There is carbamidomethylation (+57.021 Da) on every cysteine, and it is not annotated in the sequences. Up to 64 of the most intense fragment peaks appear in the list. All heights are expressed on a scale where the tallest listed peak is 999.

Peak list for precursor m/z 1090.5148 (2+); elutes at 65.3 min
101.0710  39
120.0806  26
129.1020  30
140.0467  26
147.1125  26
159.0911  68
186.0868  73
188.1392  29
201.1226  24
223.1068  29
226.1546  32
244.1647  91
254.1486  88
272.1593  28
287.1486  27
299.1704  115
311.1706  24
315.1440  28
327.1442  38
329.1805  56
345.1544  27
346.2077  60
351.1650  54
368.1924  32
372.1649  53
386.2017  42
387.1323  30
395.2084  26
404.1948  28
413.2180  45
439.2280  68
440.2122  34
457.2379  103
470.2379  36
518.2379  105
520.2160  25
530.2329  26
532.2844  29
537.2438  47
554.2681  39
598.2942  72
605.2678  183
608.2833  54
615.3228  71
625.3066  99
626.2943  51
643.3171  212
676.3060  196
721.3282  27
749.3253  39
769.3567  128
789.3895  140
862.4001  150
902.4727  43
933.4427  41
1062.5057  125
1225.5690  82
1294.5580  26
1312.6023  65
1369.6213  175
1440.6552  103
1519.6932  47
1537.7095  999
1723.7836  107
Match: ASLGQWPAGSYCILASGGCPK (almost certain, 99%)
Modifications: only the fixed ones
Theoretical neutral mass: 2179.0190 Da
Matched intensity: 83%
Observed mass: 2179.015 Da
Labelled peaks: 147.1125 [y(1)] | 244.1647 [y(2)] | 404.1948 [y(3)] | 518.2379 [y(5)] | 605.2678 [y(6)] | 676.3060 [y(7)] | 789.3895 [y(8)] | 902.4727 [y(9)] | 1062.5057 [y(10)] | 1225.5690 [y(11)] | 1312.6023 [y(12)] | 1369.6213 [y(13)] | 1440.6552 [y(14)] | 1537.7095 [y(15)] | 769.3567 [y(15)^2] | 1723.7836 [y(16)] | 862.4001 [y(16)^2] | 272.1593 [b(3)] | 329.1805 [b(4)] | 457.2379 [b(5)] | 643.3171 [b(6)] | 129.1020 [y(1)-18] | 226.1546 [y(2)-18] | 1519.6932 [y(15)-18] | 254.1486 [b(3)-18] | 311.1706 [b(4)-18] | 439.2280 [b(5)-18] | 440.2122 [b(5)-17] | 625.3066 [b(6)-18] | 626.2943 [b(6)-17] | 615.3228 [a(6)] | 186.0868 [internal-GQ] | 201.1226 [internal-SL] | 287.1486 [internal-QW-28] | 299.1704 [internal-LGQ] | 315.1440 [internal-QW] | 372.1649 [internal-GQW] | 386.2017 [internal-SLGQ] | 101.0710 [immonium Q] | 159.0911 [immonium W]

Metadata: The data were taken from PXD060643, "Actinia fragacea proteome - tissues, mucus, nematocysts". The sample is from Actinia fragacea. Experimental condition: material: nematocysts; extract: SDT buffer protein extract, trypsin digest. Proteolysis: trypsin. Measurements were performed with Q Exactive HF as the instrument.